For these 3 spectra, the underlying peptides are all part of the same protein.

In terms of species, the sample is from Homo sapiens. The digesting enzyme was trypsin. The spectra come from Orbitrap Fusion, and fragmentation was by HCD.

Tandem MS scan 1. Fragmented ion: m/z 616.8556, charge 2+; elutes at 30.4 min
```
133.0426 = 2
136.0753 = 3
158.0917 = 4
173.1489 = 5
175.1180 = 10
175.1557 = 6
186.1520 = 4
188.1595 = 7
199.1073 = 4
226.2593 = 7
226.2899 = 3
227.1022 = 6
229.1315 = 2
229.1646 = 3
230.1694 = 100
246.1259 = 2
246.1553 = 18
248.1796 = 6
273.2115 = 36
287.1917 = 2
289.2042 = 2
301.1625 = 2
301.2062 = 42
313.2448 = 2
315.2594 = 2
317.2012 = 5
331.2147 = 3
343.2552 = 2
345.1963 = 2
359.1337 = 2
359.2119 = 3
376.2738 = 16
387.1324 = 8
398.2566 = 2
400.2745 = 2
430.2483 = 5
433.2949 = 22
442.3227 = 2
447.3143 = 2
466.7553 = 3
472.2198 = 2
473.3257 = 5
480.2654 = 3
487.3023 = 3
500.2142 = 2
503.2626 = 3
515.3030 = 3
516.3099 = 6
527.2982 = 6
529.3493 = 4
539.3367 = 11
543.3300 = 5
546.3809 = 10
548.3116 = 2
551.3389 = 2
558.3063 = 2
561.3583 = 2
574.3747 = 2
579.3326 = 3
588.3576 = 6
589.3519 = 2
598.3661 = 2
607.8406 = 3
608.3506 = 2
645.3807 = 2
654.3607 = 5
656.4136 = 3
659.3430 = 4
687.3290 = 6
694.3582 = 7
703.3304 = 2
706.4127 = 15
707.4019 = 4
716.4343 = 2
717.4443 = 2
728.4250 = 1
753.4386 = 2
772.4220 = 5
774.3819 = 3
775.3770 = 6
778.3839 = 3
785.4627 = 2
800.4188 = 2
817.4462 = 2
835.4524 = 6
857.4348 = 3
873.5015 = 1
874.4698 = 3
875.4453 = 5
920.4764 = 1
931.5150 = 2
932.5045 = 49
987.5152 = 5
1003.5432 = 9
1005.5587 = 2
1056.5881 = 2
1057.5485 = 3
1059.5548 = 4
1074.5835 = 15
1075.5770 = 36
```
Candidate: [TMT6plex]-APQ[Deamidated]C[Carbamidomethyl]LGK[TMT6plex]
ID confidence: near certain
Peak labels: 133.0426 is C(cam) immonium; 230.1694 is tag ion; 273.2115 is a1; 301.2062 is b1; 345.1963 is y4-NH3++; 376.2738 is y1; 387.1324 is int PQ[Deamidated]C[Carbamidomethyl]; 398.2566 is b2; 433.2949 is y2; 466.7553 is y6++; 500.2142 is int PQ[Deamidated]C[Carbamidomethyl]L; 527.2982 is b3; 529.3493 is y3-NH3; 546.3809 is y3; 687.3290 is b4; 706.4127 is y4; 772.4220 is a5; 800.4188 is b5; 835.4524 is y5; 857.4348 is b6; 932.5045 is y6

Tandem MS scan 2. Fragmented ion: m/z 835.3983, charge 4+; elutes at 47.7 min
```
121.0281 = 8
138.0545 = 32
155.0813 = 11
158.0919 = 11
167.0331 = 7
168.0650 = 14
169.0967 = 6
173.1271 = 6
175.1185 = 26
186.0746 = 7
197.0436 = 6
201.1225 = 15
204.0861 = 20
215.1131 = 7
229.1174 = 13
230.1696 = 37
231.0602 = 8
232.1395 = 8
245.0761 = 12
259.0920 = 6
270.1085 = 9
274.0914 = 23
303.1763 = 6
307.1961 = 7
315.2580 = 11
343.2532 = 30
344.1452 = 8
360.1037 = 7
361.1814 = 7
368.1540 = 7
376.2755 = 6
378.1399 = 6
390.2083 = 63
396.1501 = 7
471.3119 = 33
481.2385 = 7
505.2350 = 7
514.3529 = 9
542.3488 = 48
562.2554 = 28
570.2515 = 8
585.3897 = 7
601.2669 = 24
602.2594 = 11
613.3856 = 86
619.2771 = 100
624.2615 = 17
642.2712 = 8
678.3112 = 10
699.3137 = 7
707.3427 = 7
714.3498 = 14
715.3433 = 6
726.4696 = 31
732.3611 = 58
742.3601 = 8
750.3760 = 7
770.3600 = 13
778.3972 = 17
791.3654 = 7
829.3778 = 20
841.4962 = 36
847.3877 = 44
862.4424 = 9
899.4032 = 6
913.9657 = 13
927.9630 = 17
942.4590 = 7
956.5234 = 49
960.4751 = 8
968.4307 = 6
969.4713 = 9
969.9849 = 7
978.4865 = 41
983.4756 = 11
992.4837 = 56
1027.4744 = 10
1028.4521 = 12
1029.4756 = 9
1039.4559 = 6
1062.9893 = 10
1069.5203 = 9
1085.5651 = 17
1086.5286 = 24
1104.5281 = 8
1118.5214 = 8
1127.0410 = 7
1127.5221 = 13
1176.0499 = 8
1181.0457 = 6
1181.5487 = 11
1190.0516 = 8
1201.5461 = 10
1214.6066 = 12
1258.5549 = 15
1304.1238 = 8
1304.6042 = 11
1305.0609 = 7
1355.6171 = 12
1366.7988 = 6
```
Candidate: [TMT6plex]-LQAALDDEEAGGRPAMEPGN[Ammonia-loss]GSLDLGGDSAGR
ID confidence: very likely
Peak labels: 155.0813 is int PG; 158.0919 is y1-NH3; 169.0967 is int PA; 173.1271 is int SL-CO; 175.1185 is y1; 201.1225 is int SL; 215.1131 is y2-NH3; 229.1174 is int LD; 230.1696 is tag ion; 231.0602 is int DD; 232.1395 is y2; 245.0761 is int DE; 259.0920 is int EE; 303.1763 is y3; 315.2580 is a1; 343.2532 is b1; 344.1452 is int LDD; 360.1037 is int DDE; 390.2083 is y4; 396.1501 is int PGN[Ammonia-loss]GS; 471.3119 is b2; 505.2350 is y5; 514.3529 is a3; 542.3488 is b3; 562.2554 is y6; 585.3897 is a4; 613.3856 is b4; 619.2771 is y7; 678.3112 is y15++; 714.3498 is y8-H2O; 726.4696 is b5; 732.3611 is y8; 778.3972 is b13++; 829.3778 is y9-H2O; 841.4962 is b6; 847.3877 is y9; 862.4424 is b15++; 927.9630 is b16++; 942.4590 is y10-H2O; 956.5234 is b7; 960.4751 is y10; 983.4756 is b17-H2O++; 992.4837 is b17++; 1027.4744 is y22++; 1062.9893 is y23++; 1069.5203 is b19++; 1085.5651 is b8; 1104.5281 is y12; 1181.0457 is b22-H2O++; 1181.5487 is b22-NH3++; 1190.0516 is b22++; 1201.5461 is y13; 1214.6066 is b9; 1258.5549 is y14; 1355.6171 is y15

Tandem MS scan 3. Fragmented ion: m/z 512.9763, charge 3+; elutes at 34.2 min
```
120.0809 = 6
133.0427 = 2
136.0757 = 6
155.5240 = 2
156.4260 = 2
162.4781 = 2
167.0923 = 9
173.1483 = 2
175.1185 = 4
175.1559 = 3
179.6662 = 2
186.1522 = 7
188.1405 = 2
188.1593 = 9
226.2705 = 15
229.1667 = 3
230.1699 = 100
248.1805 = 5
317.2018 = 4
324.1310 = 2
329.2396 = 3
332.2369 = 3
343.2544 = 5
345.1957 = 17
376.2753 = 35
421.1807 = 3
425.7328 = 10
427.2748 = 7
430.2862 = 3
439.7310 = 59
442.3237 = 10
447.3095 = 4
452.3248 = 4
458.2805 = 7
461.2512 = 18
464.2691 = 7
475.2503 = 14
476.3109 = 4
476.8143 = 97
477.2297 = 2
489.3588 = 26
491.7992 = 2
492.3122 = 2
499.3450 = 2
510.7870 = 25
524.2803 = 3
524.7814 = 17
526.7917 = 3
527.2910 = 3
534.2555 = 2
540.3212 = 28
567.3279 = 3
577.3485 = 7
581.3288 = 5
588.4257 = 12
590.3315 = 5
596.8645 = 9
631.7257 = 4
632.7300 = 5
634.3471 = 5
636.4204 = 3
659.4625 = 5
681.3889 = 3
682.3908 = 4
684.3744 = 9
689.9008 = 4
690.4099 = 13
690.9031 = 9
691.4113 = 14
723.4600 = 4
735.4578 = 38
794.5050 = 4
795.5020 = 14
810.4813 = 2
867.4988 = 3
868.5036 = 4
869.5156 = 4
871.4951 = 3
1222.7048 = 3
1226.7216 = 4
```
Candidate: [TMT6plex]-DLPEH[Carbamidomethyl]AVLK[TMT6plex]
ID confidence: very likely
Peak labels: 230.1699 is tag ion; 317.2018 is a1; 345.1957 is b1; 376.2753 is y1; 421.1807 is int PEH[Carbamidomethyl]; 427.2748 is y5++; 430.2862 is a2; 439.7310 is b5++; 458.2805 is b2; 475.2503 is b6++; 489.3588 is y2; 491.7992 is y6++; 524.7814 is b7++; 540.3212 is y7++; 581.3288 is b8++; 588.4257 is y3; 596.8645 is y8++; 659.4625 is y4; 684.3744 is b4

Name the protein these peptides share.
Heterogeneous nuclear ribonucleoprotein U (HNRNPU, Q00839).

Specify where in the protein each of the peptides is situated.
LQAALDDEEAGGRPAMEPGNGSLDLGGDSAGR (38-69), APQCLGK (559-565), DLPEHAVLK (627-635).

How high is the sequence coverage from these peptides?
Sequence coverage is 6% (48 of 825 residues).